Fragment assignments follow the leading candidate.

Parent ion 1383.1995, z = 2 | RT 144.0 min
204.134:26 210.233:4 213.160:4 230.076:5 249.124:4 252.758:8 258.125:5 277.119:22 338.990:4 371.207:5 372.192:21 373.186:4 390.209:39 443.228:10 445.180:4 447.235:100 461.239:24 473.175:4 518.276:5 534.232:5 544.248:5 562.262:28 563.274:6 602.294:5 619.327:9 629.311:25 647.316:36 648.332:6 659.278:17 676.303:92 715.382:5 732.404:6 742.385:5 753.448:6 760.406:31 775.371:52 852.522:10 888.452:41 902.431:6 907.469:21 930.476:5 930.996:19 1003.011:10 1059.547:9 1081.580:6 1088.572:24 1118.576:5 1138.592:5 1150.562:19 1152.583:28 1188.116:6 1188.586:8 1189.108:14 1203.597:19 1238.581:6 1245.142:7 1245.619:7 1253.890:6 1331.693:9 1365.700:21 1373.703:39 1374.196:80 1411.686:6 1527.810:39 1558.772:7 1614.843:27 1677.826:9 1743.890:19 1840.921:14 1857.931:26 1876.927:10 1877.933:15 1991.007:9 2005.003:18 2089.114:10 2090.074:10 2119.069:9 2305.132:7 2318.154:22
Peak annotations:
mz,ion
204.134,y2
213.160,int. VL
230.076,int. ND
249.124,a2
258.125,int. AW
277.119,b2
371.207,int. LAW
372.192,b3-H2O
373.186,y3-NH3
443.228,b4-H2O
447.235,y4
461.239,b4
473.175,int. NDGW
518.276,int. FLAW
544.248,y5-H2O
562.262,y5
619.327,a5
629.311,b5-H2O
647.316,b5
659.278,y6-NH3
676.303,y6
732.404,a6
742.385,b6-H2O
760.406,b6
775.371,y7
888.452,y8
907.469,b7
930.476,b16-NH3++
1003.011,y18++
1059.547,y19++
1088.572,y10
1150.562,b9
1152.583,y20++
1203.597,y11
1331.693,y12
1373.703,precursor-H2O++
1374.196,precursor-NH3++
1527.810,y14
1614.843,y15
1743.890,y16
1840.921,y17-NH3
1857.931,y17
1876.927,b16
1877.933,b16 M+1
2005.003,y18
2089.114,b18
2318.154,b20
Best hit: EFLAWLFNESPVKDTVLVNDGWGK at M+1 [probable, 90%]
PTMs: none
Monoisotopic mass: 2763.3908 Da
Explained intensity: 79%
Bonds covered: 17 of 23
Measured neutral mass: 2764.384 Da (M+1 peak)

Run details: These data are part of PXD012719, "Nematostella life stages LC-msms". The biological source of the sample is Nematostella vectensis. The study compares proteomes, especially toxin abundances, across life stages of the sea anemone Nematostella vectensis. Unfertilized eggs (4 replicates) were re-run separately from other stages to avoid carry-over of abundant adult toxins, and one adult female sample was re-run for comparability with the earlier dataset. The peptides come from proteins digested with trypsin. These are HCD spectra acquired on Q Exactive.